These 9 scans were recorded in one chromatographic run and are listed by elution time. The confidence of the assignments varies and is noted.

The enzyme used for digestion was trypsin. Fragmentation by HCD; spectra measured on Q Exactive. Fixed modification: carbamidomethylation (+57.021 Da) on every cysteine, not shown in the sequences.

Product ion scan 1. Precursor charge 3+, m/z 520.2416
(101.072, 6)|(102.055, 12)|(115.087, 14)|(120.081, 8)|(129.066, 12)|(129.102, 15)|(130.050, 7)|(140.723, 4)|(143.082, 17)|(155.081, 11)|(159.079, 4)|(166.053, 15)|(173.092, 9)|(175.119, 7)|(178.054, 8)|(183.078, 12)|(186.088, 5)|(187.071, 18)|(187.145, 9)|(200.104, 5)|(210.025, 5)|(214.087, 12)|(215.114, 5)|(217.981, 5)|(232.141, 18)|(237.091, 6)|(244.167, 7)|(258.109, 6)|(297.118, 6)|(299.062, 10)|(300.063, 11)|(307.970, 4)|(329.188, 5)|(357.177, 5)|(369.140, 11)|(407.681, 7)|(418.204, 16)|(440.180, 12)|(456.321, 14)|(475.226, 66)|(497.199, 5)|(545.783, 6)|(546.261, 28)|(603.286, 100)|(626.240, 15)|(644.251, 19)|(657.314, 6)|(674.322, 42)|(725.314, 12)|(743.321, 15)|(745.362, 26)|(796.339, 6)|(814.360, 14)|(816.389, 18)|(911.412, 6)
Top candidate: EAEGAGEVAAAGAGGEGR (99%)
Precursor error: +0.7 ppm; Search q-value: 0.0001; Neutral mass: 1557.703 Da
Identified fragments:
  101.072 internal GA-CO
  102.055 a1
  115.087 internal AA-CO
  129.066 internal GA
  143.082 internal AA
  173.092 a2
  175.119 y1
  183.078 b2-H2O
  186.088 internal GAG
  187.071 internal EG
  200.104 internal AAG
  215.114 y2-NH3
  232.141 y2
  258.109 internal AEG
  357.177 internal AGEV
  369.140 b4-H2O
  418.204 y4
  440.180 b5-H2O
  475.226 y5
  497.199 b6-H2O
  546.261 y6
  603.286 y7
  626.240 b7-H2O
  644.251 b7
  674.322 y8
  725.314 b8-H2O
  743.321 b8
  745.362 y9
  796.339 b9-H2O
  814.360 b9
  816.389 y10

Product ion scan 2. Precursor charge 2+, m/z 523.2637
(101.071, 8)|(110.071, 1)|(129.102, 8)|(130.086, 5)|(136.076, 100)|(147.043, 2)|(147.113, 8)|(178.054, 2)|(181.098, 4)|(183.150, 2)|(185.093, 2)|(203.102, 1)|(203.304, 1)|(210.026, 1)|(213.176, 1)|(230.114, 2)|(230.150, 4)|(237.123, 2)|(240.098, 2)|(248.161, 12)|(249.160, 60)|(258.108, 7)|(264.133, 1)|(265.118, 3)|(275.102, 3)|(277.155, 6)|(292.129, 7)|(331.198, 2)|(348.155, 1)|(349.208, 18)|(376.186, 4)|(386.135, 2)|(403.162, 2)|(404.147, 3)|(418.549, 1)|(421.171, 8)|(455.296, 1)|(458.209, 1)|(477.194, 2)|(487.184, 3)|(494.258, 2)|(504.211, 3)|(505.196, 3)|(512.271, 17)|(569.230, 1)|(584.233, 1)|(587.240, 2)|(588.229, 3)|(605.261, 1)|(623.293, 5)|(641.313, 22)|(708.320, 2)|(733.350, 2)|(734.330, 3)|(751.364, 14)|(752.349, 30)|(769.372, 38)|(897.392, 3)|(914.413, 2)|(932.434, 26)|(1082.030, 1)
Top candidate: LYQEYTTK (99%)
Precursor error: +0.1 ppm; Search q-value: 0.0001; Neutral mass: 1044.513 Da
Identified fragments:
  101.071 imm. Q
  129.102 y1-H2O
  130.086 y1-NH3
  136.076 imm. Y
  147.113 y1
  185.093 internal TT-H2O
  203.102 internal TT
  230.114 internal QE-CO
  230.150 y2-H2O
  237.123 internal YT-CO
  240.098 internal QE-H2O
  248.161 y2
  249.160 a2
  258.108 internal QE
  264.133 internal YQ-CO
  265.118 internal YT
  277.155 b2
  292.129 internal YQ
  331.198 y3-H2O
  349.208 y3
  376.186 y6-H2O++
  403.162 internal YQE-H2O
  421.171 internal YQE
  458.209 y7-NH3++
  494.258 y4-H2O
  512.271 y4
  584.233 internal YQEY
  641.313 y5
  751.364 y6-H2O
  752.349 y6-NH3
  769.372 y6
  932.434 y7

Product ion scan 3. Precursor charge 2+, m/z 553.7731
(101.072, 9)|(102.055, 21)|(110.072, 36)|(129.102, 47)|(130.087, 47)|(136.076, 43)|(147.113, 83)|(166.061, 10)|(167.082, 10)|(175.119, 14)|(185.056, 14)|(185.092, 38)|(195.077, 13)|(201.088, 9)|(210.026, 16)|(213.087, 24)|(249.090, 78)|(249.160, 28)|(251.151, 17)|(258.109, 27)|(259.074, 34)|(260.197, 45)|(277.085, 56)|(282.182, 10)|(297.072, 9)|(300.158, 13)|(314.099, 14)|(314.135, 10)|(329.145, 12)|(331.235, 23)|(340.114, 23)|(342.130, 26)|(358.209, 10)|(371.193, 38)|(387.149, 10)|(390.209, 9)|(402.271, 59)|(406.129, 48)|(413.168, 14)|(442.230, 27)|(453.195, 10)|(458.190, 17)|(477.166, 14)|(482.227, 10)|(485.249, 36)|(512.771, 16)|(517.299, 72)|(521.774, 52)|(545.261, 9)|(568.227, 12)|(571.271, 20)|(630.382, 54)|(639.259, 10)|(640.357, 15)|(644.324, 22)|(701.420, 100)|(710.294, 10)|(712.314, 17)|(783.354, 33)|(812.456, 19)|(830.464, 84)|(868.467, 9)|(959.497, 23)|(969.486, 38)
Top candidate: M(+15.99)EEAIDAAIK (50%) or M(+15.99)EEALDAAIK (50%)
Neutral mass: 1105.532 Da
Identified fragments, taking the likeliest candidate:
  102.055 imm. E
  129.102 y1-H2O
  130.087 y1-NH3
  147.113 y1
  201.088 internal EA
  213.087 b2-CH4SO
  249.090 a2
  258.109 internal DAA
  259.074 b2-H2O
  260.197 y2
  277.085 b2
  300.158 internal AID
  331.235 y3
  342.130 b3-CH4SO
  371.193 internal AIDA
  402.271 y4
  406.129 b3
  413.168 b4-CH4SO
  477.166 b4
  517.299 y5
  521.774 precursor-CH4SO++
  545.261 precursor-NH3++
  630.382 y6
  701.420 y7
  712.314 b7-CH4SO
  783.354 b8-CH4SO
  812.456 y8-H2O
  830.464 y8
  959.497 y9

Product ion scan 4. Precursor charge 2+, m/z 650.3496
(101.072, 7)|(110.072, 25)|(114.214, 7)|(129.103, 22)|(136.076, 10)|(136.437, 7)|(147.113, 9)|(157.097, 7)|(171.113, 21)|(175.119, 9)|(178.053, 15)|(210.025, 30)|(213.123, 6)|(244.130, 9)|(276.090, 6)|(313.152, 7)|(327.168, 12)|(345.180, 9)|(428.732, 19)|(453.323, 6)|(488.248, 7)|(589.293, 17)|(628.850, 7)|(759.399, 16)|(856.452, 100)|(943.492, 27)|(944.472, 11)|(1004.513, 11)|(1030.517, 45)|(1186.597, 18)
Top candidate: IGVSSPGITSPER (99%)
Precursor error: +1.2 ppm; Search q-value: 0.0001; Neutral mass: 1298.685 Da
Identified fragments:
  129.103 internal GV-CO
  157.097 internal GV
  171.113 b2
  175.119 y1
  244.130 internal GVS
  428.732 y8++
  488.248 y4
  589.293 y5
  759.399 y7
  856.452 y8
  943.492 y9
  1030.517 y10
  1186.597 y12

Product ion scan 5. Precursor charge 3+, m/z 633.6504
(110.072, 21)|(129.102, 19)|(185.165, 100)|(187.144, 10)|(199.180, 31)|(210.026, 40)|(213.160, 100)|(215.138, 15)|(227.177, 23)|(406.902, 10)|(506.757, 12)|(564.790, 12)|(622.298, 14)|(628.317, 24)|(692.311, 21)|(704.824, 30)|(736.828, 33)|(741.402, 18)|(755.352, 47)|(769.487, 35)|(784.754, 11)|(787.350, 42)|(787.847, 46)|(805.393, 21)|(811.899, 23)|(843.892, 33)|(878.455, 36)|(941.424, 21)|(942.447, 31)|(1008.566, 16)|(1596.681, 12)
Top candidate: VLLTGGDDSVHLM(+15.99)QQGGR (90%)
Precursor error: -1.2 ppm; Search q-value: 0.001; Neutral mass: 1897.929 Da
Identified fragments:
  110.072 imm. H
  185.165 a2
  187.144 internal LT-CO
  213.160 b2
  215.138 internal LT
  622.298 y11++
  628.317 y6-CH4SO
  692.311 y6
  704.824 y14-CH4SO++
  736.828 y14++
  755.352 y15-CH4SO++
  787.350 y15++
  787.847 y15++ iso1
  805.393 y7
  811.899 y16-CH4SO++
  843.892 y16++
  878.455 y8-CH4SO
  942.447 y8

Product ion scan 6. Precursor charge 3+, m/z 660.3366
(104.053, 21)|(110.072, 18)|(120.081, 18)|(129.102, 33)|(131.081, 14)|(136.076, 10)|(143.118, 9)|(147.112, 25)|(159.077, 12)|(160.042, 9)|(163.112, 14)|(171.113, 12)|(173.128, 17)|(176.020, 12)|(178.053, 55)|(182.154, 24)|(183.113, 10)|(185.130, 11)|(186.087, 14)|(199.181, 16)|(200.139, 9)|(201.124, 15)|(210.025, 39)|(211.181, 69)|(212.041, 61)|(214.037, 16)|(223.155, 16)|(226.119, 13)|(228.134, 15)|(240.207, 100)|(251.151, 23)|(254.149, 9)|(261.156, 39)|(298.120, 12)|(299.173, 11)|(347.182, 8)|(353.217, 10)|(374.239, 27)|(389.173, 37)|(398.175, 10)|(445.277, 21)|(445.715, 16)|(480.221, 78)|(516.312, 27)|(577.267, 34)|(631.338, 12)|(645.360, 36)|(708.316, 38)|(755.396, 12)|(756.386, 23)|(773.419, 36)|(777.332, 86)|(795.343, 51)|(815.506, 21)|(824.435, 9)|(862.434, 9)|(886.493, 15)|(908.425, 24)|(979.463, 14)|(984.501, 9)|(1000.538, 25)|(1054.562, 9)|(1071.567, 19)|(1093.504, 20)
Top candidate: HINDPMSIANLQEAALNK (99%)
Precursor error: -3.1 ppm; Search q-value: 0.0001; Neutral mass: 1977.988 Da
Identified fragments:
  104.053 imm. M
  110.072 imm. H
  129.102 y1-H2O
  131.081 y2++
  147.112 y1
  173.128 internal SI-CO
  183.113 internal SI-H2O
  185.130 internal IA
  186.087 internal AN
  200.139 internal IN-CO
  201.124 internal SI
  223.155 a2
  228.134 internal IN
  251.151 b2
  261.156 y2
  299.173 internal IAN
  347.182 b3-H2O
  374.239 y3
  389.173 b7-H2O++
  398.175 b7++
  445.277 y4
  445.715 b8-H2O++
  480.221 b4
  516.312 y5
  577.267 b5
  645.360 y6
  708.316 b6
  755.396 y7-H2O
  756.386 y7-NH3
  773.419 y7
  777.332 b7-H2O
  795.343 b7
  886.493 y8
  908.425 b8
  979.463 b9
  1000.538 y9
  1054.562 y10-NH3
  1071.567 y10
  1093.504 b10

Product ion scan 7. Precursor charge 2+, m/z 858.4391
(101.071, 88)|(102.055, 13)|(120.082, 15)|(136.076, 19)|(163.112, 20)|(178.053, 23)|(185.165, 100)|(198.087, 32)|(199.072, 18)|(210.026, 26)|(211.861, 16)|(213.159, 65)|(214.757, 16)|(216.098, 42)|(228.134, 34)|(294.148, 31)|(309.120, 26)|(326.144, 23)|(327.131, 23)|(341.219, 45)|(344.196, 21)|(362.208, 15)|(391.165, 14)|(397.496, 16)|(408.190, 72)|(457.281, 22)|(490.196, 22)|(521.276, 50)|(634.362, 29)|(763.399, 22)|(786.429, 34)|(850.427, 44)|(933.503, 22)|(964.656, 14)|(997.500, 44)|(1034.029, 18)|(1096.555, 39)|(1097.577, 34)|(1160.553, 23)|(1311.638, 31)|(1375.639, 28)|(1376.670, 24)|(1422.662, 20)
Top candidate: IVQSQYFSEILNM(+15.99)K (99%)
Precursor error: +2.1 ppm; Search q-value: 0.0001; Neutral mass: 1714.864 Da
Identified fragments:
  101.071 imm. Q
  102.055 imm. E
  120.082 imm. F
  136.076 imm. Y
  185.165 a2
  198.087 internal QS-H2O
  213.159 b2
  216.098 internal QS
  228.134 internal VQ
  294.148 y2
  341.219 b3
  391.165 y3-NH3
  408.190 y3
  521.276 y4
  634.362 y5
  763.399 y6
  786.429 y7-CH4SO
  850.427 y7
  933.503 y8-CH4SO
  997.500 y8
  1160.553 y9
  1375.639 y11

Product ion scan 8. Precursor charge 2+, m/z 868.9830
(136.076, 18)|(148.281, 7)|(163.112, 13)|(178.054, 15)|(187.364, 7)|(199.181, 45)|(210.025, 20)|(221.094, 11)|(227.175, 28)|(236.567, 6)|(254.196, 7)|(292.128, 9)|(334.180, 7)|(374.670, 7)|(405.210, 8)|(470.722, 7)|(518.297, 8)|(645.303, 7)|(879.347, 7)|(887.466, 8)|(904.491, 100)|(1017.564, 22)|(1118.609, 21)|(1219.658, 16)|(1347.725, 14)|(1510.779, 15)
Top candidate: IIYGATTLPNASQFLK (90%)
Precursor error: +0.3 ppm; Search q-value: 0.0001; Neutral mass: 1735.951 Da
Identified fragments:
  136.076 imm. Y
  199.181 a2
  227.175 b2
  292.128 internal YGA
  405.210 internal IYGA
  518.297 b5
  887.466 y8-NH3
  904.491 y8
  1017.564 y9
  1118.609 y10
  1219.658 y11
  1347.725 y13
  1510.779 y14

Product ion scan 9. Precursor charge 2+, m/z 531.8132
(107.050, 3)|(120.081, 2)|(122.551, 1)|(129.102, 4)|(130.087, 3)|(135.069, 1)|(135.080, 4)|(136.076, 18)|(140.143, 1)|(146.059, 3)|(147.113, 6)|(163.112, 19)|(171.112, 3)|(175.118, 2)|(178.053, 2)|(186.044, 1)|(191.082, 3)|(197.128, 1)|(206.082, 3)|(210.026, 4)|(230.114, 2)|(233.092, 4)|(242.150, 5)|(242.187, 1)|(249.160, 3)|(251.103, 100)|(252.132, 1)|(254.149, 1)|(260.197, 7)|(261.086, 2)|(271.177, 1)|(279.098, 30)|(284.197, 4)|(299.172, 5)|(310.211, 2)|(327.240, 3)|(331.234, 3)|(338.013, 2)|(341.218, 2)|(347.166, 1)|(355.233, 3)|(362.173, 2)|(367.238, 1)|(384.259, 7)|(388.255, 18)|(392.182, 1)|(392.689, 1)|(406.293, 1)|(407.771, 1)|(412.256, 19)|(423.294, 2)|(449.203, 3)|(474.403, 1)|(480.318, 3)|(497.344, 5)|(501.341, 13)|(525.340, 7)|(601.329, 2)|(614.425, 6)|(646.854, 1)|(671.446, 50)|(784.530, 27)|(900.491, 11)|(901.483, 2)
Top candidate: DYLGLIGAIK (99%)
Precursor error: -0.2 ppm; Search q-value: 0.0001; Neutral mass: 1061.612 Da
Identified fragments:
  129.102 y1-H2O
  130.087 y1-NH3
  136.076 imm. Y
  147.113 y1
  171.112 internal LG
  242.150 internal IGA
  242.187 y2-H2O
  251.103 a2
  260.197 y2
  261.086 b2-H2O
  279.098 b2
  284.197 internal LGL
  331.234 y3
  341.218 internal GLIG
  355.233 internal LIGA
  384.259 y8-NH3++
  388.255 y4
  392.182 b3
  449.203 b4
  501.341 y5
  614.425 y6
  671.446 y7
  784.530 y8